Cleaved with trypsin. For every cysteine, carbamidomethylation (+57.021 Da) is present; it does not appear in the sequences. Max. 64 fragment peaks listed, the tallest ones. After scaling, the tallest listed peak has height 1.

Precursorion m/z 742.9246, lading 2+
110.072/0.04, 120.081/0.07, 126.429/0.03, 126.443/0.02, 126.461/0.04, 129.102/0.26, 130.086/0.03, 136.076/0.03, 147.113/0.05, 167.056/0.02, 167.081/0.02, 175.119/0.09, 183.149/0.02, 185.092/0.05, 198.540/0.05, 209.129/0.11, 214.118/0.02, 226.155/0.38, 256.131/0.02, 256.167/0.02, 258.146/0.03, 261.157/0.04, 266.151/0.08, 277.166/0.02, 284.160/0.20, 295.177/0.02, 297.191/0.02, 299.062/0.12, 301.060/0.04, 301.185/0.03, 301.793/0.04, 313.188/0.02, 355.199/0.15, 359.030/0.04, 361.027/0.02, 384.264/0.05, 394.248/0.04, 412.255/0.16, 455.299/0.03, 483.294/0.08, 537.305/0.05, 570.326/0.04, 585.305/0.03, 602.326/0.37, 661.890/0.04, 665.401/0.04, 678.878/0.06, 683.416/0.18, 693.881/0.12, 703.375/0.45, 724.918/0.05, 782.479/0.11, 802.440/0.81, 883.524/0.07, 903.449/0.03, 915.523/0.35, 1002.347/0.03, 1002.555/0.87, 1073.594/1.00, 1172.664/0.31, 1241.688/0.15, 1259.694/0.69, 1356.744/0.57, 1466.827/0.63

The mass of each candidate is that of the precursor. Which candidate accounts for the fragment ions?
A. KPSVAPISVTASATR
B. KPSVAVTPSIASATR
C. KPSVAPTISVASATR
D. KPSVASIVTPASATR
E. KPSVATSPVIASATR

Best fit: D
Matched b and y ions: 12 for A, 14 for B, 12 for C, 20 for D and 12 for E.

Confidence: high, 99%
Peak annotations:
167.081: internal PS-H2O
175.119: y1
185.092: internal PS
209.129: b2-NH3
226.155: b2
256.131: internal PAS
258.146: internal SVA
266.151: internal PSV-H2O
284.160: internal PSV
295.177: b3-H2O
313.188: b3
355.199: internal PSVA
394.248: b4-H2O
412.255: b4
455.299: a5
483.294: b5
537.305: y11 2+
570.326: b6
585.305: y6-NH3
602.326: y6
665.401: b7-H2O
678.878: y14 2+
683.416: b7
703.375: y7
782.479: b8
802.440: y8
883.524: b9
915.523: y9
1002.555: y10
1073.594: y11
1172.664: y12
1241.688: y13-H2O
1259.694: y13
1356.744: y14